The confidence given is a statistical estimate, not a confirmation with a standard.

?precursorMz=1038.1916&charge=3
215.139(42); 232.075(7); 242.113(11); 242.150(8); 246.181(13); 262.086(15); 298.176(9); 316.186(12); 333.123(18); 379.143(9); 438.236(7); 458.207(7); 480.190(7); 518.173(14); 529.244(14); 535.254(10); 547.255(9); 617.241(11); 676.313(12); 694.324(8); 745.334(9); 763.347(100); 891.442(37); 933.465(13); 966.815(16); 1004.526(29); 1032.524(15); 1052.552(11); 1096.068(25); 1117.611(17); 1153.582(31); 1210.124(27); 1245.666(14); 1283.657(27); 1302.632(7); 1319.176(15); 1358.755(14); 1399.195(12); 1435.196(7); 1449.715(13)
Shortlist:
#1 TLTC[Carbamidomethyl]AFLDSGGTKC[Carbamidomethyl]EILQLLKPMC[Carbamidomethyl]EVK: 99%
PTMs: carbamidomethylation on C4, carbamidomethylation on C14 and carbamidomethylation on C24 | Calculated monoisotopic mass: 3111.5477 Da | Explained intensity: 93% | Cleavages seen: 16 of 26 | Taxon: Homo sapiens | Measured neutral mass: 3111.553 Da | Residues whose order the peaks leave open: T1-L2, G10-I16, P22-M23, C24-E25, V26-K27
Fragment assignments: y6 at 763.347, b2 at 215.139, y7 at 891.442, y20(2+) at 1153.582, y8 at 1004.526, y21(2+) at 1210.124, y22(2+) at 1283.657, y19(2+) at 1096.068, internal TC[Carbamidomethyl]A at 333.123, y9 at 1117.611, y25(3+) at 966.815, prec-NH3(3+) at 1032.524, y23(2+) at 1319.176, internal TC[Carbamidomethyl] at 262.086, internal PMC[Carbamidomethyl]E at 518.173, y11 at 1358.755, y10 at 1245.666, b5-H2O at 529.244, y2 at 246.181, y25(2+) at 1449.715, y24(2+) at 1399.195, b3 at 316.186, b6-H2O at 676.313, internal PMC[Carbamidomethyl]EV at 617.241, y18(2+) at 1052.552, y4 at 535.254, b5 at 547.255, internal C[Carbamidomethyl]AF at 379.143, b3-H2O at 298.176, y6-H2O at 745.334, b6 at 694.324, internal LQ at 242.150, internal TC[Carbamidomethyl]AF at 480.190, b4-H2O at 458.207, internal C[Carbamidomethyl]A at 232.075

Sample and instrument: The sample derives from Homo sapiens. Crosslinking mass spectrometry of purified recombinant human MRE11-RAD50-NBS1 (MRN) complex bound to DNA in the presence of ATM, to support cryo-EM structural models of DNA end sensing. One crosslinked gel sample was injected twice with two stepped collision energy settings. Recorded for this sample: material: purified recombinant MRN complex with ATM and DNA; strain: Expi293F (expression host); treatment: BS3 crosslinking with 80 bp dsDNA, ATP and ATM; extract: in-gel trypsin digest. The protein sample was treated with trypsin for digestion. The spectra were recorded on Orbitrap Exploris 480. These are deconvoluted peaks, so an ion of higher charge, the precursor included, can appear at its 1+ m/z.